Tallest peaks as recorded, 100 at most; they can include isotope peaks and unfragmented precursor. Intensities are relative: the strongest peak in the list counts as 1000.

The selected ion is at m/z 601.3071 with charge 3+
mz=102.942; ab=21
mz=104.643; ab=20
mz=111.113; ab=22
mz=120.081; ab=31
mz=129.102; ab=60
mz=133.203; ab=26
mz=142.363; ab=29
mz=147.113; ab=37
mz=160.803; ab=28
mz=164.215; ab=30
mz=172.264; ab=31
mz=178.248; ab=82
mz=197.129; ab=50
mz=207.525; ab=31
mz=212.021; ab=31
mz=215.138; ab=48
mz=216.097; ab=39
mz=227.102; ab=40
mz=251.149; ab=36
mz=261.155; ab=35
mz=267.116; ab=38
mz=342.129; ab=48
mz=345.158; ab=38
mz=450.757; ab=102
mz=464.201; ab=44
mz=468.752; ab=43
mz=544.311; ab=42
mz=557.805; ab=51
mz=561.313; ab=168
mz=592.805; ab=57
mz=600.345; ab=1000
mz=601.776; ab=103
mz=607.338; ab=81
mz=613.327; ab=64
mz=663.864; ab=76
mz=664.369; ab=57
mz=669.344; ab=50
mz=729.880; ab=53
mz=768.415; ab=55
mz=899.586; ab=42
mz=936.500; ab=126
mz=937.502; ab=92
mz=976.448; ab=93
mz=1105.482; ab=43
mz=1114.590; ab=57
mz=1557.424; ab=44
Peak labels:
mz,ion
147.113,y1 +K
261.155,y2 +N
450.757,y7^2
557.805,y9^2 +VD
607.338,y10^2 +V
729.880,y12^2 +NM
216.097,b2 +TN
129.102,y1-H2O
345.158,int. NMV
Top hit: TNQNMVVDLRPIC(+57.02)NK 0.99
Modified residues: carbamidomethylation on C13; Calculated mass: 1800.8975 Da; Precursor error: +1.1 ppm; Bonds covered: 7 of 14; Taxon: Prevotella intermedia; Observed mass: 1800.899 Da; Residues whose order the peaks leave open: T1-N2, N4-M5, V7-D8, L9-C13

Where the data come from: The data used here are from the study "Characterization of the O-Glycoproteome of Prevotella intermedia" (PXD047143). Sample species: Prevotella intermedia ATCC 25611 = DSM 20706. Conditions of this sample: strain: ATCC 25611. Proteins were digested with trypsin. Tandem mass spectra were obtained on Orbitrap Fusion Lumos.